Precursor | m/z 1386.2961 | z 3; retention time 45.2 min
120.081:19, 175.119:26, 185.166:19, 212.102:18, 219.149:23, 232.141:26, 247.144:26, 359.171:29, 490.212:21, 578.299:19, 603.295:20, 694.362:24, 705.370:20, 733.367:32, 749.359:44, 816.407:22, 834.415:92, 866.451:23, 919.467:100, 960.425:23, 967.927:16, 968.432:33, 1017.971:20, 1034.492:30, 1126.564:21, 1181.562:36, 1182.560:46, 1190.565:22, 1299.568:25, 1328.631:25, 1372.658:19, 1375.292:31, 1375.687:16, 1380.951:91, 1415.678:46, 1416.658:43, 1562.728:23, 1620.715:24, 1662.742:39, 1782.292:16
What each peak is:
120.081 immonium F
175.119 y1+
219.149 a2+
247.144 b2+
578.299 b5-H2O+
705.370 a6+
733.367 b6+
749.359 y6+
816.407 b7-H2O+
834.415 b7+
919.467 y8+
967.927 b17++
968.432 b17++ isotope
1034.492 y9+
1181.562 y10+
1182.560 y10+ isotope
1328.631 y11+
1562.728 y13+
Possible identities:
- FVFTTHTPEEAGNEKMDVNTMNTFSFFDGLSMEQVR (0.90)
Modifications: none
Chemical formula: C182H270N46O60S3
Mass error: +0.3 ppm
Explained intensity: 51%
Cleavages seen: 11 of 35
Protein: Alpha-glucan phosphorylase (Amuc_0235, B2UMC9)
Residues: 211-246
Stretches of unproven order: F1-V2, F3-H6, P8-D17, V18-T23, F24-S25, G29-L30, S31-V35

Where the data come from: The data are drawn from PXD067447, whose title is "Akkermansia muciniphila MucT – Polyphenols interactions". The sample derives from Akkermansia muciniphila ATCC BAA-835. The sample: strain: MucT (ATCC BAA-835); material: cells; medium: basal medium; treatment: vehicle control; time: 12 h. Proteins were proteolysed with trypsin. Peptides were fragmented with HCD and the spectra were recorded on Orbitrap Exploris 480.